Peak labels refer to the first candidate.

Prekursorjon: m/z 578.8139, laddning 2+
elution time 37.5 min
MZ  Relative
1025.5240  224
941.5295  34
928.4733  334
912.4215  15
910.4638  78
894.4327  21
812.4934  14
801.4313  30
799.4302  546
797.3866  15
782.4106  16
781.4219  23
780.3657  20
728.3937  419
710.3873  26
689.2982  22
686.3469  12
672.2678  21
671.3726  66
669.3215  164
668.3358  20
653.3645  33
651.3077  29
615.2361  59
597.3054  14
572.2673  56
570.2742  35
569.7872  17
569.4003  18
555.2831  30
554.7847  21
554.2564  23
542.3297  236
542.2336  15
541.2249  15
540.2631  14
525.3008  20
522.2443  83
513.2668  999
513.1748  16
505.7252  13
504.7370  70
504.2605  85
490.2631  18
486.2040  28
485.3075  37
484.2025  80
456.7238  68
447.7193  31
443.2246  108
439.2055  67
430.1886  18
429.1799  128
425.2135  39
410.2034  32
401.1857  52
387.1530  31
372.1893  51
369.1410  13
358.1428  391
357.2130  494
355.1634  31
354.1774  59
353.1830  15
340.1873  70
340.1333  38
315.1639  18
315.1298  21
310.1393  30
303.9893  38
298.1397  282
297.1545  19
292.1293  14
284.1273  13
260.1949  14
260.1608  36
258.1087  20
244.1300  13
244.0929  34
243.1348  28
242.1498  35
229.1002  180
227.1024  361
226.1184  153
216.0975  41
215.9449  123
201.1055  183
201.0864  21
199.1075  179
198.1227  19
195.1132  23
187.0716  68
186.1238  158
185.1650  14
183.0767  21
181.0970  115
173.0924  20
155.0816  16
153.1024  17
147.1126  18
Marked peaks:
147.11: y1
216.10: b2
260.19: y2
569.40: y5
812.49: y7
941.53: y8
Sequence: SQEDQPVIIK
Reliability: 85%
Modified residues: none
Mass error: -0.3 ppm
Share of listed intensity explained: 2%
Backbone bonds with an ion: 5 of 9
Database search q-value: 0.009
Apparently also in the isolation window: MPEAGEGKPQI, 2+, precursor 578.79. Ions: b2 229.10, y2 260.16, y3 357.21, b3 358.14, b4 429.18, y4 485.31, b5 486.20, y5 542.33, y6 671.37, b7 672.27, y7 728.39, y8 799.43, y9 928.47, y10 1025.52

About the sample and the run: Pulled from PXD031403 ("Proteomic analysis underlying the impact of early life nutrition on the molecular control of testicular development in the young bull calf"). The analysed material came from Bos taurus. Protein digestion was performed with trypsin. Setup: Q Exactive, HCD.